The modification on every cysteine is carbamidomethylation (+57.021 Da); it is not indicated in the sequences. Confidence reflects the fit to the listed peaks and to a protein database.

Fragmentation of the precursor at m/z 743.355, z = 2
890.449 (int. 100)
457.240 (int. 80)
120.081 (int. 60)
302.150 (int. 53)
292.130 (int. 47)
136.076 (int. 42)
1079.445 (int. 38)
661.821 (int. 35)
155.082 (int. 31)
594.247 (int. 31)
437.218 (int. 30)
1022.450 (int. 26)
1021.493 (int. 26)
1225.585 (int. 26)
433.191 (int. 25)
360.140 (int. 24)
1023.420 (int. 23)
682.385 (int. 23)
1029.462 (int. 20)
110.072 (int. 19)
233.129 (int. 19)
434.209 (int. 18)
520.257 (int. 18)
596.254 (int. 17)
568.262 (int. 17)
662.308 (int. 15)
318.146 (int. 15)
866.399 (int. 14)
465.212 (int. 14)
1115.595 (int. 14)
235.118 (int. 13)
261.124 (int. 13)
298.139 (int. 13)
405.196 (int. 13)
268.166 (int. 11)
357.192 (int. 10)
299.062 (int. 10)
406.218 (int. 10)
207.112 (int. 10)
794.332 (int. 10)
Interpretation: YPGFMPQAHPGLGGG
Certainty: 0.90
Mods: none
Molecular formula: C68H96N18O18S
Backbone bonds with an ion: 6 of 14
Protein's organism: Homo sapiens
Neutral mass: 1484.695 Da
Peak identities: 457.240 y6; 890.449 y10; 1021.493 y11 +M; 1225.585 y13 +GF; 661.821 y14^2 +P; 261.124 b2 +YP; 318.146 b3 +G; 465.212 b4 +F; 596.254 b5 +M; 1029.462 b9; 437.218 y10-17^2; 233.129 a2; 568.262 a5; 155.082 internal-PG; 235.118 internal-HP; 268.166 internal-PGL; 302.150 internal-PGF; 433.191 internal-PGFM; 110.072 imm(H); 120.081 imm(F); 136.076 imm(Y)
Apparently also in the isolation window: SGFLGPMAEPHPED, 2+, precursor 742.33. Ions: 292.130 b3; 360.140 y3; 794.332 y7; 1079.445 y10

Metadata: Sample: Homo sapiens. Fragmentation used: HCD.